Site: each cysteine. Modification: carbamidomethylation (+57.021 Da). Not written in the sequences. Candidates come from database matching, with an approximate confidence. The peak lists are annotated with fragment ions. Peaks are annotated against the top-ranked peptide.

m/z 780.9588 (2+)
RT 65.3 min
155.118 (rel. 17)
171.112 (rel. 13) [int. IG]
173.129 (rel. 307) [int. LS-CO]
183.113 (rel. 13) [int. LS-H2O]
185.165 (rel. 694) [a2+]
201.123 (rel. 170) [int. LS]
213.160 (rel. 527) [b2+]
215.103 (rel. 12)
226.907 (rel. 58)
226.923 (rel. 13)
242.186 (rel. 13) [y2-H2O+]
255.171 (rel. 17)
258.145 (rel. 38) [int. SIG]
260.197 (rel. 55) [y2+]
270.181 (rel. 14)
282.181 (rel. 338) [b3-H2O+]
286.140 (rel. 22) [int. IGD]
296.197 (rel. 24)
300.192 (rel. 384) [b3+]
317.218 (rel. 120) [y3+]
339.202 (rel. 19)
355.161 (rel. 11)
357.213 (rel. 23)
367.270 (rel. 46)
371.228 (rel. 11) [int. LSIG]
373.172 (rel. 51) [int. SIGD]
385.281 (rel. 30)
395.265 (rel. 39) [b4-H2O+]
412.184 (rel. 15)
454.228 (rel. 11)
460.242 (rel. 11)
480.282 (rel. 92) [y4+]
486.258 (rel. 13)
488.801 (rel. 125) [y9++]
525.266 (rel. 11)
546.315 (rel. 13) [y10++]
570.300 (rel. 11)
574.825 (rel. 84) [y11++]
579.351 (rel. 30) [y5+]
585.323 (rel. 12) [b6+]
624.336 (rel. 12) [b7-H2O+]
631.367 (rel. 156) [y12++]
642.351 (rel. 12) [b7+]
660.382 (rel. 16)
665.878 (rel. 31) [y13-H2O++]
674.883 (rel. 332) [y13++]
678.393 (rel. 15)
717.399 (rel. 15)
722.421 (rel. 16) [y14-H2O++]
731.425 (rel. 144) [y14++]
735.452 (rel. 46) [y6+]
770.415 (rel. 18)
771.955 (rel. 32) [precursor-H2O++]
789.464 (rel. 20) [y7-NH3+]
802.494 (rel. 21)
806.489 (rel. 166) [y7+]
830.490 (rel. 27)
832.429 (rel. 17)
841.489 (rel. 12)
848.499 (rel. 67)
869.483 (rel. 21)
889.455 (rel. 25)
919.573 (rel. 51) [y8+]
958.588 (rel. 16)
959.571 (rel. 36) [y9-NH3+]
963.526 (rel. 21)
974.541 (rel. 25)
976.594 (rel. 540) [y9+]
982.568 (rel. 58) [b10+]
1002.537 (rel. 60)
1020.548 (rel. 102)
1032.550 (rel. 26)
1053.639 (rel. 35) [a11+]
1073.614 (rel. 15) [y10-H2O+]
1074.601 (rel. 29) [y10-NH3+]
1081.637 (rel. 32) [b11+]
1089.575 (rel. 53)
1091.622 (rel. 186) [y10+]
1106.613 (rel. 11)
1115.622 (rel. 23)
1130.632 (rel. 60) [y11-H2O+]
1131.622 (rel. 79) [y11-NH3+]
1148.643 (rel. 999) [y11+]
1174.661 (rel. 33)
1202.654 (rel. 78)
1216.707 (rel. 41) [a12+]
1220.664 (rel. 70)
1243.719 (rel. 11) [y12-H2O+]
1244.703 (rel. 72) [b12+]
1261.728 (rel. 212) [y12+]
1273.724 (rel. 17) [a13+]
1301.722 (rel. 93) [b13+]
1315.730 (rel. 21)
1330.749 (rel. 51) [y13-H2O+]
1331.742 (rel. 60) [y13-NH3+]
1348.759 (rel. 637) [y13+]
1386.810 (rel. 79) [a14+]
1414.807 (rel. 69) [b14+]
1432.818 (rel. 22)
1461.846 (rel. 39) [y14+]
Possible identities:
1. VLSIGDGIARVYGLK - firm
Elemental formula: C71H121N19O20
Theoretical neutral mass: 1559.9035 Da
Intensity explained: 87%
Cleavages seen: 14 of 14
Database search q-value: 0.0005
Observed mass: 1559.903 Da
Stretches of unproven order: none

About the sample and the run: Proteolytic enzyme: trypsin. Instrument: Orbitrap Exploris 480, HCD.